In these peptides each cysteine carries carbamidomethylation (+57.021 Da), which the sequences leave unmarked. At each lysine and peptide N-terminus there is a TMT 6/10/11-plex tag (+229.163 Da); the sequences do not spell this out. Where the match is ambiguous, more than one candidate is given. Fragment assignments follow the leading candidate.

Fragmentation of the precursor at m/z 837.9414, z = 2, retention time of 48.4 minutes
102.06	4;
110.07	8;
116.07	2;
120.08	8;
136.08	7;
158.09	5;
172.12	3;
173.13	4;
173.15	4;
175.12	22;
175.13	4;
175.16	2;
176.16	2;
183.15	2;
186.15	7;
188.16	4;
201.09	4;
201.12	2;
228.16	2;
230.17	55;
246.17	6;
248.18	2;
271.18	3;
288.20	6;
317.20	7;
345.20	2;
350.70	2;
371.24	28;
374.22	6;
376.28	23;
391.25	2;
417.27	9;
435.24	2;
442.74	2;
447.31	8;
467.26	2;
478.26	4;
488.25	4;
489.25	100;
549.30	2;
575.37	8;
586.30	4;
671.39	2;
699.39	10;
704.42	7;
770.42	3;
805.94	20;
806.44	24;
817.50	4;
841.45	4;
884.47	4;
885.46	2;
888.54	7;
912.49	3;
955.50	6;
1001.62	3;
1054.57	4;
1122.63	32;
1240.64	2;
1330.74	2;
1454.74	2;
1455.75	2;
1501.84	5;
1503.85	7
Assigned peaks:
y1-NH3 158.09
y1 175.12
tag ion 230.17
y2-NH3 271.18
y2 288.20
b1 317.20
y3-CH4SO 371.24
b2 374.22
y3 435.24
int. PIANA 467.26
b3 489.25
b4 586.30
a5 671.39
b5 699.39
b6 770.42
parent-CH4SO^2 805.94
parent-CH4SO^2 M+1 806.44
y8-CH4SO 841.45
b7 884.47
y9-CH4SO 912.49
b8 955.50
b9 1054.57
y11-CH4SO 1122.63
b11 1240.64
Best candidate: SGDPIANAVADM(+15.99)LR, confident, 99%
Modified residues: oxidation on M12; Chemical formula: C67[13C]4H120N19[15N]O24S; Error: +4.3 ppm; Backbone bonds with an ion: 12 of 13; Observed mass: 1673.868 Da; Stretches of unproven order: A10-D11

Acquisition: Sample from Mus musculus. Experimental condition: strain: C57BL/6 background; material: tibialis anterior muscle; health: mixed: healthy and Duchenne muscular dystrophy models; time: 80 weeks of age; multiplexed genotypes: wild type, mdx, mdx52 (3 mice each); fraction: IEF fraction 34. Proteins were digested with trypsin. Spectra were recorded on Q Exactive using HCD fragmentation.